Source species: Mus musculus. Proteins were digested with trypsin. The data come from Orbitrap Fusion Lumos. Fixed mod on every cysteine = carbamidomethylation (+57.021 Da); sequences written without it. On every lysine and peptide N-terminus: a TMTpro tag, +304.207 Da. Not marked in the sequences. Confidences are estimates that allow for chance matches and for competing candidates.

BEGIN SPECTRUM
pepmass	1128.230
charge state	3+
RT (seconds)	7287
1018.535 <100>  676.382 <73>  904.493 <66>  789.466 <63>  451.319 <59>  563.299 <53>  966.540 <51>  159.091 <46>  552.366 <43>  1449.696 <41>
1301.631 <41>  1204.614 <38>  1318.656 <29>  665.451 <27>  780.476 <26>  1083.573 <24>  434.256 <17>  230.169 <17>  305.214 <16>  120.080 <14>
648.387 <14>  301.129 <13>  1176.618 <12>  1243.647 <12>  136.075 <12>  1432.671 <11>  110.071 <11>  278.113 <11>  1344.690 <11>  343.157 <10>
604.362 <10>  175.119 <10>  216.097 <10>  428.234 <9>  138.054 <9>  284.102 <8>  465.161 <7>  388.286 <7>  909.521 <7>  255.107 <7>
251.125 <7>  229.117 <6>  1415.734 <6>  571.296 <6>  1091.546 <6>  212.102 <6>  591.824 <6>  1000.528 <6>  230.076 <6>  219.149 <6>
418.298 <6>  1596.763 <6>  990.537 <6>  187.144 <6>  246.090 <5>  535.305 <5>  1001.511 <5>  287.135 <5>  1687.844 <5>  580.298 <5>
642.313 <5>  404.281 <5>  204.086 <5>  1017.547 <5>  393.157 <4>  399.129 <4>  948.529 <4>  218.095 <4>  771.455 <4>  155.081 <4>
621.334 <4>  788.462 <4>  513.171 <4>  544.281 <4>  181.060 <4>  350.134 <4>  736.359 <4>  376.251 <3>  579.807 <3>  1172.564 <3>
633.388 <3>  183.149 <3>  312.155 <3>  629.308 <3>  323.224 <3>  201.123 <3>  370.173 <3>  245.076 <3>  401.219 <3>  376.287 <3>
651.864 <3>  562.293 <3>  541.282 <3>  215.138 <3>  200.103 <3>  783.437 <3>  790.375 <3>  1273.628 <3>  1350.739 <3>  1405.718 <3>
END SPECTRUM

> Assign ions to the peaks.
451.319 = y1 +K; 552.366 = y2 +T; 665.451 = y3 +L; 780.476 = y4 +D; 909.521 = y5 +E; 966.540 = y6 +G; 1243.647 = y8 +NY; 1344.690 = y9 +T; 1415.734 = y10 +A; 1687.844 = y13 +GSQ; 434.256 = b1 +E; 563.299 = b2 +E; 676.382 = b3 +I; 789.466 = b4 +L; 904.493 = b5 +D; 1018.535 = b6 +N; 1204.614 = b7 +W; 1318.656 = b8 +N; 1449.696 = b9 +M; 1596.763 = b10 +F; 948.529 = y6-H2O; 771.455 = b4-H2O; 1000.528 = b6-H2O; 1001.511 = b6-NH3; 1301.631 = b8-NH3; 1432.671 = b9-NH3; 535.305 = a2; 648.387 = a3; 990.537 = a6; 1176.618 = a7; 187.144 = LT-CO internal; 200.103 = QA internal; 201.123 = LD-CO internal; 215.138 = LT internal; 216.097 = SQ internal; 218.095 = NM-CO internal; 229.117 = LD internal; 230.076 = DN internal; 245.076 = ED internal; 246.090 = NM internal; 278.113 = NY internal; 287.135 = SQA internal; 301.129 = NW internal; 350.134 = YGE internal; 393.157 = NMF internal; 465.161 = YGED internal; 120.080 = Imm-F; 136.075 = Imm-Y; 159.091 = Imm-W; 305.214 = tag ion

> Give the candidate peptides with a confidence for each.
EEILDNWNMFVGSQATNYGEDLTK - 99%

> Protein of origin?
Reticulocalbin-1 (Rcn1, Q05186), residues 297 to 320.

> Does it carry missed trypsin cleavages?
None present.